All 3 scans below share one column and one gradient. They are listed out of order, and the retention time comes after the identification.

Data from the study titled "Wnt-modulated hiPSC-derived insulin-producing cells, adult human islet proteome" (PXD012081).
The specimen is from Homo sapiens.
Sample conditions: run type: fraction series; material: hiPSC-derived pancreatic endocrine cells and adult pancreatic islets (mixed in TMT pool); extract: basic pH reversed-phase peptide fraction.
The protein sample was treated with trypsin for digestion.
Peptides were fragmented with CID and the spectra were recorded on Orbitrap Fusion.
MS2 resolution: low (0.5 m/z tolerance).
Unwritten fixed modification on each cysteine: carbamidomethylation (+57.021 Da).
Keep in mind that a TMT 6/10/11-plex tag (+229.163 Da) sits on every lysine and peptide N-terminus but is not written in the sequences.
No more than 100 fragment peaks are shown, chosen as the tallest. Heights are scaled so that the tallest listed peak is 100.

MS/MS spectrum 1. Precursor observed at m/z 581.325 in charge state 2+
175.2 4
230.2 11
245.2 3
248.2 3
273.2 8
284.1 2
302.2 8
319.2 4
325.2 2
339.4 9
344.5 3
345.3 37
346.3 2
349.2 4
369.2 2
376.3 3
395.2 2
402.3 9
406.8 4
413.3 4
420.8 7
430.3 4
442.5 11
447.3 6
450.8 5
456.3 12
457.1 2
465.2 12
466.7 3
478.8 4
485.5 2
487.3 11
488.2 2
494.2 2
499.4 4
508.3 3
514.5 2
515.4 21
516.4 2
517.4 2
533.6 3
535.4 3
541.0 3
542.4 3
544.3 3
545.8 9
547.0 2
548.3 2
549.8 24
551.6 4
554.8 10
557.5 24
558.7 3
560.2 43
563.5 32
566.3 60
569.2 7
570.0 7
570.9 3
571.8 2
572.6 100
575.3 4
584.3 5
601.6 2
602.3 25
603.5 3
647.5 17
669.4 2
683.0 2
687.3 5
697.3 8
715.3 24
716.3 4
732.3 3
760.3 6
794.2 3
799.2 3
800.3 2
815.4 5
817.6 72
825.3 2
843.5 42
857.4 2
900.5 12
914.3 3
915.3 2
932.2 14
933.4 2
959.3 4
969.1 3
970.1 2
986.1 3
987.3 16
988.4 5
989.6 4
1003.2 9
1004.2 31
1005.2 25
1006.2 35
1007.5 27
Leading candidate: DGLSLQGSR
Certainty: 0.99
Peak assignments: 175.2 (y1); 319.2 (y3); 447.3 (y4); 560.2 (y5); 647.5 (y6); 760.3 (y7); 817.6 (y8); 345.3 (b1); 402.3 (b2); 515.4 (b3); 602.3 (b4); 715.3 (b5); 843.5 (b6); 900.5 (b7); 542.4 (y5-H2O); 584.3 (b4-H2O); 697.3 (b5-H2O); 487.3 (a3); 572.6 (prec-H2O(2+)); 516.4 (b3+i); 603.5 (b4+i); 716.3 (b5+i)
tR = 37.4 min

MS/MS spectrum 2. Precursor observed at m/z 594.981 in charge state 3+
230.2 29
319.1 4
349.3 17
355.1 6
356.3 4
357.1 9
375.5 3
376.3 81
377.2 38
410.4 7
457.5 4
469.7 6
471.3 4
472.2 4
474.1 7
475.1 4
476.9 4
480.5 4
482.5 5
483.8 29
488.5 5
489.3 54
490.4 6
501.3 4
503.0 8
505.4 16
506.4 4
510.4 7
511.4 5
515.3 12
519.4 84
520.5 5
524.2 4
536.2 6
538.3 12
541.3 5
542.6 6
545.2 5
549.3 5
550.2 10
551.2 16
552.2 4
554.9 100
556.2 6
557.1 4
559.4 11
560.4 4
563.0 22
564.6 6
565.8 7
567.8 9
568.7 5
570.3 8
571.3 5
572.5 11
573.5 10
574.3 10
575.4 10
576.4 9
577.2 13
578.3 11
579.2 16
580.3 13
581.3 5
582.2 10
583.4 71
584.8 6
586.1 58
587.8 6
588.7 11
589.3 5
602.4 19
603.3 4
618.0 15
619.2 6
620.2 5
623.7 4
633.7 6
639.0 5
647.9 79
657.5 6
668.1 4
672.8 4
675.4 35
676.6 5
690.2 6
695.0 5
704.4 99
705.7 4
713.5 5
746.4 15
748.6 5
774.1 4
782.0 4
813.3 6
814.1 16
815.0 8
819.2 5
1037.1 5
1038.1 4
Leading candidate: NPCAM[Oxidation]FAAGEIK
Certainty: 0.99
Peak assignments: 376.3 (y1); 489.3 (y2); 675.4 (y4); 746.4 (y5); 819.2 (b5); 483.8 (b6(2+)); 519.4 (b7(2+)); 554.9 (b8(2+)); 583.4 (b9(2+)); 647.9 (b10(2+)); 704.4 (b11(2+)); 471.3 (y2-H2O); 490.4 (y2+i); 676.6 (y4+i)
tR = 84.5 min

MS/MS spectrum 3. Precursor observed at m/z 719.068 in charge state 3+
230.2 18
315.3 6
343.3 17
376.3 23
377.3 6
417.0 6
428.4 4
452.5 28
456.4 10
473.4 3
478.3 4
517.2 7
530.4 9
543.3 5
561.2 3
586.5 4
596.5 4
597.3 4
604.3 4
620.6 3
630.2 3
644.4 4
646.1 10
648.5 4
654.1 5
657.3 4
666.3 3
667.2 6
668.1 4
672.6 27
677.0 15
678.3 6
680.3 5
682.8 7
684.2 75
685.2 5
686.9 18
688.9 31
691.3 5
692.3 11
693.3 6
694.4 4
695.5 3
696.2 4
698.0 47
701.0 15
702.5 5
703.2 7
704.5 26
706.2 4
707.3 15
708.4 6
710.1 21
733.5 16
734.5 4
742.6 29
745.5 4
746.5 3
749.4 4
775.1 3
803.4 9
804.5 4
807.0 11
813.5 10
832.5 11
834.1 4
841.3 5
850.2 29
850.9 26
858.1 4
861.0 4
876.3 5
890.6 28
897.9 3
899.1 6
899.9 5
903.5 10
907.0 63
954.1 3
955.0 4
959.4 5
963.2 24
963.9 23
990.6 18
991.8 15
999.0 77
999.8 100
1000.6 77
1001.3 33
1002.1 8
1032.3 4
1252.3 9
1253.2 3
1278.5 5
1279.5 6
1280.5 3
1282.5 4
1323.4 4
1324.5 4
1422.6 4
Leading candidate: LISEMCCEAVKK
Certainty: 0.99
Peak assignments: 376.3 (y1); 733.5 (y2); 832.5 (y3); 903.5 (y4); 452.5 (y4(2+)); 677.0 (y7(2+)); 742.6 (y8(2+)); 807.0 (y9(2+)); 907.0 (y11(2+)); 343.3 (b1); 456.4 (b2); 543.3 (b3); 672.6 (b4); 803.4 (b5); 1422.6 (b10); 890.6 (b11(2+)); 315.3 (a1); 428.4 (a2); 377.3 (y1+i); 734.5 (y2+i); 804.5 (b5+i)
tR = 105.0 min